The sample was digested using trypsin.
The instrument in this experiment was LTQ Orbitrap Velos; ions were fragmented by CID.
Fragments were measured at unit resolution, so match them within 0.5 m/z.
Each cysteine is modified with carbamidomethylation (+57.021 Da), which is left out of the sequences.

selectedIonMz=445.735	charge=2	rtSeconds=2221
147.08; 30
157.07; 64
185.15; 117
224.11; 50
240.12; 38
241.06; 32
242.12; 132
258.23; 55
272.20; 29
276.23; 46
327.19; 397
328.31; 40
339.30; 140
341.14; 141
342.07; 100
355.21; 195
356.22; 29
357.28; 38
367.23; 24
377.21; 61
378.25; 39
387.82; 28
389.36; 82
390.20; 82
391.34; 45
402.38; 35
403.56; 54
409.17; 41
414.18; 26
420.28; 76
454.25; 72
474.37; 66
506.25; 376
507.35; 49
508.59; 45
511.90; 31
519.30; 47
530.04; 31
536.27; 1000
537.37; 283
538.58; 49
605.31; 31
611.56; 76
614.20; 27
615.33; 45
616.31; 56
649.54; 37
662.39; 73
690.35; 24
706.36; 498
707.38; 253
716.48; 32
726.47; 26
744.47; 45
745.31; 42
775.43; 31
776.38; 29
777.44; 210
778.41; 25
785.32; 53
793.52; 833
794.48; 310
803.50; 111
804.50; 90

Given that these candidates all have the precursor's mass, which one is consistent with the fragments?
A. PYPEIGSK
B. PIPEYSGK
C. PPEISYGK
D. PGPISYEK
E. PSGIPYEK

Selected: E, PSGIPYEK. Matched b and y ion counts: 3 for A, 5 for B, 5 for C, 5 for D and 11 for E.

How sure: very strong, 99%
Matched peaks:
147.08,y1
157.07,a2
185.15,b2
224.11,b3-H2O
242.12,b3
258.23,y2-H2O
276.23,y2
355.21,b4
356.22,b4 isotope
519.30,y4-NH3
536.27,y4
537.37,y4 isotope
615.33,b6
706.36,y6
707.38,y6 isotope
744.47,b7
775.43,y7-H2O
793.52,y7
794.48,y7 isotope